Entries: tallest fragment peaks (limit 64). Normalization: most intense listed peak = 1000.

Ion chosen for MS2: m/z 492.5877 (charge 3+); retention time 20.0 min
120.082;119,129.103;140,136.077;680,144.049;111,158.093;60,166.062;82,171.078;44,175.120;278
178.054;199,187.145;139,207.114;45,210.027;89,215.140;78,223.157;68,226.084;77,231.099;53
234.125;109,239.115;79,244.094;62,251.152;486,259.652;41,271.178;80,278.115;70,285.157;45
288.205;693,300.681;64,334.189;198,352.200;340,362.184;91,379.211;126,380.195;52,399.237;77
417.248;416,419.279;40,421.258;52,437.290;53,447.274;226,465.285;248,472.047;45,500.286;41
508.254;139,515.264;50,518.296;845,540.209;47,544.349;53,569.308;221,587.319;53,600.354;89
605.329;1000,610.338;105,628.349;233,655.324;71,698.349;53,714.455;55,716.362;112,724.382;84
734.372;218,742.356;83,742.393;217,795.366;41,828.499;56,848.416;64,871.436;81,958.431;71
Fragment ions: 605.329 -> y5, 518.296 -> y4, 288.205 -> y2, 136.077 -> imm Y, 251.152 -> b2, 417.248 -> y3, 352.200 -> b3, 175.120 -> y1, 465.285 -> b4, 628.349 -> b5, 447.274 -> b4-H2O, 734.372 -> y6, 742.393 -> b6, 334.189 -> b3-H2O, 187.145 -> internal TL-CO, 716.362 -> y6-H2O, 610.338 -> b5-H2O, 600.354 -> a5, 724.382 -> b6-H2O, 871.436 -> b7, 271.178 -> y2-NH3, 239.115 -> internal HT, 215.140 -> internal TL, 226.084 -> internal NE-H2O, 399.237 -> y3-H2O, 278.115 -> internal YN, 223.157 -> a2, 848.416 -> y7, 244.094 -> internal NE, 158.093 -> y1-NH3, 437.290 -> a4, 231.099 -> internal TE, 587.319 -> y5-H2O, 515.264 -> internal HTLY, 500.286 -> y4-H2O, 259.652 -> y4++
Proposed sequence: LHTLYNESTEIR (prob. 99%)
Mods: none; Chemical formula: C64H102N18O22; Precursor error: -0.2 ppm; Source protein: Malto-oligosyltrehalose synthase (treY, Q1Q1C4); Protein positions: 245-256; Neutral mass: 1474.741 Da; Order not shown by the fragments: L1-H2

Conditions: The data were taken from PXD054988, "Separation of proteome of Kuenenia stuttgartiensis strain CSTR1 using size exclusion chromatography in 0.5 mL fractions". Sample from Candidatus Kuenenia stuttgartensis. Sample conditions: run type: fraction series; strain: CSTR1; material: cell extract; extract: size exclusion fraction F4 (0.5 mL); fraction: F4. Proteins were digested with trypsin. Note that the data were acquired on Orbitrap Fusion with HCD fragmentation.